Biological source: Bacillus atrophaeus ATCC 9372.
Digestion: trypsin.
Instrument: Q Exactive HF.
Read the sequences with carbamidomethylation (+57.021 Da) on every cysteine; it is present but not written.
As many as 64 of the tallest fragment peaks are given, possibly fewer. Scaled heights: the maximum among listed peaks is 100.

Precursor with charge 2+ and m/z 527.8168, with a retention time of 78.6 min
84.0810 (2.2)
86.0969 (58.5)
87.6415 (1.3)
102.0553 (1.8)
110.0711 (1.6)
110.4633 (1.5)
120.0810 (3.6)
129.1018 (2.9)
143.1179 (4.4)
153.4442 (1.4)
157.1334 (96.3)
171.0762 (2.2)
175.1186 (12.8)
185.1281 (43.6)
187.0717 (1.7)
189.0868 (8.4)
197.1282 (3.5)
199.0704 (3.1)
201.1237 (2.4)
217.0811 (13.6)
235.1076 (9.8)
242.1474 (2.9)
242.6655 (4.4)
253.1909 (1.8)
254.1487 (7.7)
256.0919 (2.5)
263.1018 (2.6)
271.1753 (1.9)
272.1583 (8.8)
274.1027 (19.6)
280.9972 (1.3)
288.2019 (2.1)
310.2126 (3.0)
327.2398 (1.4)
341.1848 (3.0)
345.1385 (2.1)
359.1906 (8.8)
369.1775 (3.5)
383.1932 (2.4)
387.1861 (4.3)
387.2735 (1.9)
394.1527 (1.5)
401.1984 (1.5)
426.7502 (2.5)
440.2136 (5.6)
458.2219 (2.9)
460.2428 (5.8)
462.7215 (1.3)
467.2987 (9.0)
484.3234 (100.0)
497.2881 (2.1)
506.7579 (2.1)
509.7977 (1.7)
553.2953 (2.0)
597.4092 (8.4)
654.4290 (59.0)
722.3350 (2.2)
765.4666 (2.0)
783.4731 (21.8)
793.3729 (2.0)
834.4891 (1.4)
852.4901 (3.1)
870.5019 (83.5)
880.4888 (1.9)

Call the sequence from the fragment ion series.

Taking the precursor at m/z 527.8168 with its charge of 2+, we get a neutral mass of 1053.619 Da.

Beginning at water plus a proton (19.018), read the y ions from the C-terminus:
y1 175.1186: +156.1008 = R
y2 288.2019: +113.0833 = L/I
y3 387.2735: +99.0716 = V
y4 484.3234: +97.0499 = P
y5 597.4092: +113.0858 = L/I
y6 654.4290: +57.0198 = G
y7 783.4731: +129.0441 = E
y8 870.5019: +87.0288 = S
Delta mass, final y ion to intact peptide (MH+): 184.12 = possibly A + L/I

b ions, from the N-terminus, starting at a proton (1.007):
b2 185.1281: +184.1208 = possibly A + L/I
b3 272.1583: +87.0302 = S
b4 401.1984: +129.0401 = E
b5 458.2219: +57.0235 = G

Combined: [gap 184.1208]SEGLPVLR. These steps give only the mass of each gap. I and L are not distinguished.

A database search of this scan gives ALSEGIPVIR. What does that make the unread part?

AL accounts for the 184.1208 gap (calc. 184.121).
The whole peptide comes to 1053.618 Da, against 1053.619 measured.

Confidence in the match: 0.99
Matched peaks:
86.0969: imm L/I
102.0553: imm E
157.1334: a2
175.1186: y1
185.1281: b2
187.0717: EG internal
189.0868: SE-CO internal
197.1282: PV internal
199.0704: SE-H2O internal
201.1237: LS internal
217.0811: SE internal
254.1487: b3-H2O
256.0919: SEG-H2O internal
271.1753: y2-NH3
272.1583: b3
274.1027: SEG internal
288.2019: y2
310.2126: IPV internal
383.1932: b4-H2O
387.1861: LSEG internal
387.2735: y3
401.1984: b4
426.7502: y8-H2O++
440.2136: b5-H2O
458.2219: b5
467.2987: y4-NH3
484.3234: y4
553.2953: b6-H2O
597.4092: y5
654.4290: y6
765.4666: y7-H2O
783.4731: y7
852.4901: y8-H2O
870.5019: y8